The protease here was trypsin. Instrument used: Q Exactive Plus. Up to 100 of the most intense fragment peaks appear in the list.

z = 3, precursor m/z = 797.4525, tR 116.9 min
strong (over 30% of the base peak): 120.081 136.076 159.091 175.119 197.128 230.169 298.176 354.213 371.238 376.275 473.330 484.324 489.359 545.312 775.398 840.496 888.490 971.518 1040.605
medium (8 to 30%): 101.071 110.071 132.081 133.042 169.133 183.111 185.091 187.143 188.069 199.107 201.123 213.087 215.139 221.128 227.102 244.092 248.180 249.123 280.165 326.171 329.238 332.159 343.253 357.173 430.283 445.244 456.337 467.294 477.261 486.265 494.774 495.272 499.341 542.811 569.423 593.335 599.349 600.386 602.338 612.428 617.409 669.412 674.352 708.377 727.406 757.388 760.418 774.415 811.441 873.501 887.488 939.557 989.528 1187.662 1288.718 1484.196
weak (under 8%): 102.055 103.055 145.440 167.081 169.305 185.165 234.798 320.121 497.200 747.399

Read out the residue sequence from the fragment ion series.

Precursor m/z = 797.4525, charge = 3+, neutral mass = 2389.336 Da.

y ions: C-terminus first, starting mass water plus a proton (19.018):
y1 175.119: +156.101 = R
y3 371.238: +196.119 = possibly P + V
y4 484.324: +113.086 = L/I
y5 599.349: +115.025 = D
y6 727.406: +128.057 = Q
y7 840.496: +113.090 = L/I
y8 939.557: +99.061 = V
y9 1040.605: +101.048 = T
y10 1187.662: +147.057 = F
y11 1288.718: +101.056 = T
How far from the last y ion to MH+? 1101.62 = an unassigned stretch

b series, N-terminal residue first, counted from a proton (1.007):
b1 329.238: +328.231 = V with the terminal +229.16
b2 430.283: +101.045 = T
b3 545.312: +115.029 = tentatively D
b4 674.352: +129.040 = E
b5 775.398: +101.046 = T
b6 888.490: +113.092 = L/I
b7 989.528: +101.038 = T

Joining the ladders at b 989.528 and y 1288.718: 113.10 = L/I

So far the sequence reads (tmt)-VT(115.029 Da)ETLTLTFTVLQDL(196.119 Da)R, with masses in place of the unread parts. Each L may be isoleucine.

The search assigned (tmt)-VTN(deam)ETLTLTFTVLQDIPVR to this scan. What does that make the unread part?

N(deam) accounts for the 115.029 gap (calc. 115.027).
PV accounts for the 196.119 gap (calc. 196.121).
Its calculated mass is 2389.331 Da, and the precursor gives 2389.336.

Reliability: confident
Assignments: 175.119 y1 | 371.238 y3 | 484.324 y4 | 599.349 y5 | 727.406 y6 | 840.496 y7 | 939.557 y8 | 1040.605 y9 | 1187.662 y10 | 1288.718 y11 | 329.238 b1 | 430.283 b2 | 545.312 b3 | 674.352 b4 | 775.398 b5 | 888.490 b6 | 989.528 b7 | 354.213 y3-NH3 | 467.294 y4-NH3 | 757.388 b5-H2O | 971.518 b7-H2O | 326.171 int. DIP | 357.173 int. LQD | 101.071 Q immonium | 102.055 E immonium | 120.081 F immonium | 230.169 tag ion